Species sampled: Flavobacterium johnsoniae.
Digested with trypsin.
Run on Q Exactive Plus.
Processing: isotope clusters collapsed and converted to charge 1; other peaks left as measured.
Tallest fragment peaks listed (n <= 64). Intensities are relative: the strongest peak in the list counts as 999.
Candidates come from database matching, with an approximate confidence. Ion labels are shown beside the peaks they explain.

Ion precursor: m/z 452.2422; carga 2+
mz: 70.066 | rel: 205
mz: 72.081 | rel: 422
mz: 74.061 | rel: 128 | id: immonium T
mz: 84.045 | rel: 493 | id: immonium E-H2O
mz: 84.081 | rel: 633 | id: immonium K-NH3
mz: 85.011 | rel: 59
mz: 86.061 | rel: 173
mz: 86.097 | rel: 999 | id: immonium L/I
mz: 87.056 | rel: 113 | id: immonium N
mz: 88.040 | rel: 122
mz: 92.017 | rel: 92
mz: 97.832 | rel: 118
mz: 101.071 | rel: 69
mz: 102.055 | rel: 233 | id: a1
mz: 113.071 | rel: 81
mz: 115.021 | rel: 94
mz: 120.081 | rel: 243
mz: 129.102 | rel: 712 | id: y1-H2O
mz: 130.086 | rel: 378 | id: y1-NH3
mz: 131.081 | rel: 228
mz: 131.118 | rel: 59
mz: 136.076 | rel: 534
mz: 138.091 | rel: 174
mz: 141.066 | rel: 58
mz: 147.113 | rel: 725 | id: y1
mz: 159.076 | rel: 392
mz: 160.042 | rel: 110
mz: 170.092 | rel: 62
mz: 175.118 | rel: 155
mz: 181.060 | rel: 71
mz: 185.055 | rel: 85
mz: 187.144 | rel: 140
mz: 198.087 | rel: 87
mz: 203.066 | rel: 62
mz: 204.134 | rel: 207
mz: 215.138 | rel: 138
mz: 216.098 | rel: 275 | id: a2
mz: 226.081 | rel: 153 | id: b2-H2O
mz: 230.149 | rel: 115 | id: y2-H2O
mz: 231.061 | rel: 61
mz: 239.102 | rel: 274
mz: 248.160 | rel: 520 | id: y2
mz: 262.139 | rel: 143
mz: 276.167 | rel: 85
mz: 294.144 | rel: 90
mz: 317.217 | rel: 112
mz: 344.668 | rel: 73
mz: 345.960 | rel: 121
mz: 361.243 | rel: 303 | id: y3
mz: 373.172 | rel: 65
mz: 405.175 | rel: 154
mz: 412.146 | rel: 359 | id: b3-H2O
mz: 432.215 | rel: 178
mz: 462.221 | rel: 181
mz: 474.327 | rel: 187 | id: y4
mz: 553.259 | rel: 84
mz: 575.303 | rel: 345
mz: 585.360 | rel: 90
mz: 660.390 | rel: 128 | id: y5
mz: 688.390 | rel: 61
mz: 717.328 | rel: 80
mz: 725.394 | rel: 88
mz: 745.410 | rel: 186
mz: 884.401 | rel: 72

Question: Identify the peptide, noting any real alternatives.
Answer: ENE(+57.02)LLTK (prob. 85%) / other (prob. 15%)

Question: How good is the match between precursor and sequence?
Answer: We calculate m/z 452.2427, so the error is -1.2 ppm.